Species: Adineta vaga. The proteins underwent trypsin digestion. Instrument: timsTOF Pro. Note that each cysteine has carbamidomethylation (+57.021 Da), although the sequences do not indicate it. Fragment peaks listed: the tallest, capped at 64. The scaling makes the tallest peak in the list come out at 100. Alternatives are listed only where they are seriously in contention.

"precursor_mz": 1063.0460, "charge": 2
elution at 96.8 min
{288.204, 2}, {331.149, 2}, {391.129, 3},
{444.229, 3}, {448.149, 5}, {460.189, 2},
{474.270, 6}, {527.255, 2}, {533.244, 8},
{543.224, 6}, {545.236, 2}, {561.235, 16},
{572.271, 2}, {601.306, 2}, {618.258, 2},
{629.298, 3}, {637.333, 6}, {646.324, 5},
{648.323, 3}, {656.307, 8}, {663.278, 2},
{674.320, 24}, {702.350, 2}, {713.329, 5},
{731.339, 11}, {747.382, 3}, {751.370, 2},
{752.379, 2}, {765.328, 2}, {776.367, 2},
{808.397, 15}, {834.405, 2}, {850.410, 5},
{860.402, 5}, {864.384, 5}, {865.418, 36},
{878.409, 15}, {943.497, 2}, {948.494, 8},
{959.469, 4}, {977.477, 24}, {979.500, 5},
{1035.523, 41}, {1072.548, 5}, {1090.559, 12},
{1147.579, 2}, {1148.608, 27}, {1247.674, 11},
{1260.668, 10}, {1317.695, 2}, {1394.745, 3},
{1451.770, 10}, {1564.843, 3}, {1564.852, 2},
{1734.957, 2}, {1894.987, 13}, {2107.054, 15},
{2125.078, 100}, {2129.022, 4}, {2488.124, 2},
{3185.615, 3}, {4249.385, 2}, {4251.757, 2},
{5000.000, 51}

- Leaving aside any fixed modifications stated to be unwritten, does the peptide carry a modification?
  The answer is no.

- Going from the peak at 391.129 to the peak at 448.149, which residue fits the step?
  Gap of 57.020 observed, consistent with residue mass 57.021 for glycine (G).

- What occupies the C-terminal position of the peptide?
  Arginine (R).

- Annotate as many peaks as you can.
  y_2 +IR 288.204; y_4 +GE 474.270; y_5 +Y 637.333; y_6 +N 751.370; y_7 +G 808.397; y_8 +G 865.418; y_10 +GL 1035.523; y_11 +L 1148.608; y_12 +V 1247.674; y_13 +F 1394.745; y_14 +G 1451.770; y_15 +L 1564.852; y_17 +GL 1734.957; y_18 +C 1894.987; b_3 +TEC 391.129; b_4 +G 448.149; b_5 +L 561.235; b_6 +L 674.320; b_7 +G 731.339; b_8 +F 878.409; b_9 +V 977.477; b_10 +L 1090.559; b_11 +G 1147.579; b_12 +L 1260.668; b_13 +G 1317.695; b_5-H2O 543.224; b_6-H2O 656.307; b_7-H2O 713.329; b_8-H2O 860.402; b_9-H2O 959.469; b_10-H2O 1072.548; a_5 533.244; a_6 646.324; a_8 850.410; precursor 2125.078; int(CGLL) 444.229; int(ECGL) 460.189

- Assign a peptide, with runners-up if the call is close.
  #1 TECGLLGFVLGLGGNYGEIR, 99%

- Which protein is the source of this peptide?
  Calcium-transporting ATPase (VCS650_LOCUS3730, A0A813SHD8, Adineta steineri), residues 546 to 565; number of other genes with the same peptide: 5.

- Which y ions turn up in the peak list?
  y2, y4, y5, y6, y7, y8, y10, y11, y12, y13, y14, y15, y17 and y18.

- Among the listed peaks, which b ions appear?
  b3, b4, b5, b6, b7, b8, b9, b10, b11, b12 and b13.

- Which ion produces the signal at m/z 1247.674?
  m/z 1247.674 is labelled y_12, which refers to the last 12 residues (VLGLGGNYGEIR), charge 1+.